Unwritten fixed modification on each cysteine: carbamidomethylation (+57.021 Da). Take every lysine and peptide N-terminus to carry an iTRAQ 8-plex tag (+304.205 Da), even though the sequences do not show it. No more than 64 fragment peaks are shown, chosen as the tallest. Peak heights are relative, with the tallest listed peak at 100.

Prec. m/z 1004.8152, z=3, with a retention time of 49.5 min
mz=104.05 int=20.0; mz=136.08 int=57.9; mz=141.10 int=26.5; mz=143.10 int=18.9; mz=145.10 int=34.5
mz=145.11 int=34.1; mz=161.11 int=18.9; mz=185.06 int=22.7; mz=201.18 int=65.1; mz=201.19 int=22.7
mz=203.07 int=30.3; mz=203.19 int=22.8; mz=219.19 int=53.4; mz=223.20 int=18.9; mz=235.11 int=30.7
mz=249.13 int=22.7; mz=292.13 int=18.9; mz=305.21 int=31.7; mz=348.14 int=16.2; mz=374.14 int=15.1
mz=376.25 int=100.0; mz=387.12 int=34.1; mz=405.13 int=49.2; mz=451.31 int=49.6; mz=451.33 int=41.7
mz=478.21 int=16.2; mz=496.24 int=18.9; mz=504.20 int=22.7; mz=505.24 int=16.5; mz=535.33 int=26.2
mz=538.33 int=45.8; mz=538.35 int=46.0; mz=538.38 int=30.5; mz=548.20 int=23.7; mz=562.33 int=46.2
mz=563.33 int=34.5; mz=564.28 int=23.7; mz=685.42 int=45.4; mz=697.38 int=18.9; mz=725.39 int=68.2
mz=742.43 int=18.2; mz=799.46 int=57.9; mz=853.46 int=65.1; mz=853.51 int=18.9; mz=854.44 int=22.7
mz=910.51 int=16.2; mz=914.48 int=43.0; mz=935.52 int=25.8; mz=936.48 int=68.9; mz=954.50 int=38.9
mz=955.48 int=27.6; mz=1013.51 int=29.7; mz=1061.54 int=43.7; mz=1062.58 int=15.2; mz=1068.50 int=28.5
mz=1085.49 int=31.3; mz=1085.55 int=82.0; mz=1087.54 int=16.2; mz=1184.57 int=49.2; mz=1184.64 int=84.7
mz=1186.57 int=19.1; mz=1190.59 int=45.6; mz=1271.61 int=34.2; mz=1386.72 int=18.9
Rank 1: AWYQTMVSDSDYAEFDNFSK
Estimated probability: 99%
Mods: only the fixed ones; Molecular formula: C122[13C]14H194N30[15N]2O43S; Theoretical neutral mass: 3011.4109 Da; Precursor error: +4.3 ppm; Explained intensity: 43%; Bond coverage: 12 of 19; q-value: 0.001; Neutral mass: 3011.424 Da
Marked peaks: b1+ 376.25, b6+ 1085.55, b5-H2O+ 936.48, b3+ 725.39, b4+ 853.46, immonium Y 136.08, y4+ 799.46, int SDSD 405.13, b2+ 562.33, y2+ 538.35, y7+ 1190.59, y3+ 685.42, y6+ 1061.54, y5+ 914.48, b5+ 954.50, tag ion 305.21, b6-NH3+ 1068.50, immonium M 104.05, a3+ 697.38

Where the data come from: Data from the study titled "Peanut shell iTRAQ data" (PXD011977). The biological material was derived from Arachis hypogaea. Recorded for this sample: run type: fraction series; material: shell; extract: high-pH reversed-phase peptide fraction; itraq channels: mixed treatment conditions. Protease: trypsin. The spectra were recorded on TripleTOF 5600.